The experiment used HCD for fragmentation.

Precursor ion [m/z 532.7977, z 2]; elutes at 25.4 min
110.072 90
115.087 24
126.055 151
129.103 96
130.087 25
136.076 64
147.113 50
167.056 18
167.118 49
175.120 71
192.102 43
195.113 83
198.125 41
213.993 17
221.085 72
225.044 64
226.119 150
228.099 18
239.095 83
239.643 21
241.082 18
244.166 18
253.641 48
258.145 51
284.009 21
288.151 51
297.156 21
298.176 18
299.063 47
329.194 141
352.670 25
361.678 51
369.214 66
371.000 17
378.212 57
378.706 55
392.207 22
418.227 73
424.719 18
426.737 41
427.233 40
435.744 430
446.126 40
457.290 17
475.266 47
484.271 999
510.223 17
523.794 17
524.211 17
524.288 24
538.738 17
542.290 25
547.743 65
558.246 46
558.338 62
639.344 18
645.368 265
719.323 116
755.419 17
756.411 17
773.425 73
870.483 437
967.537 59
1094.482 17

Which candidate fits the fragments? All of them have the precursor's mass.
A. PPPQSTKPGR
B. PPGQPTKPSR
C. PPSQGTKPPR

(A)
The b and y ion matches total 11 for A, 6 for B and 6 for C.

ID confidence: 99%
Labelled peaks:
mz,ion
167.118,a2
175.120,y1
195.113,b2
198.125,int(PQ-CO)
226.119,int(PQ)
329.194,y3
378.212,y7-H2O(2+)
378.706,y7-NH3(2+)
426.737,y8-H2O(2+)
427.233,y8-NH3(2+)
435.744,y8(2+)
457.290,y4
475.266,y9-H2O(2+)
484.271,y9(2+)
523.794,parent-H2O(2+)
524.288,parent-NH3(2+)
558.338,y5
639.344,int(PPQSTK)
645.368,y6
755.419,y7-H2O
756.411,y7-NH3
773.425,y7
870.483,y8
967.537,y9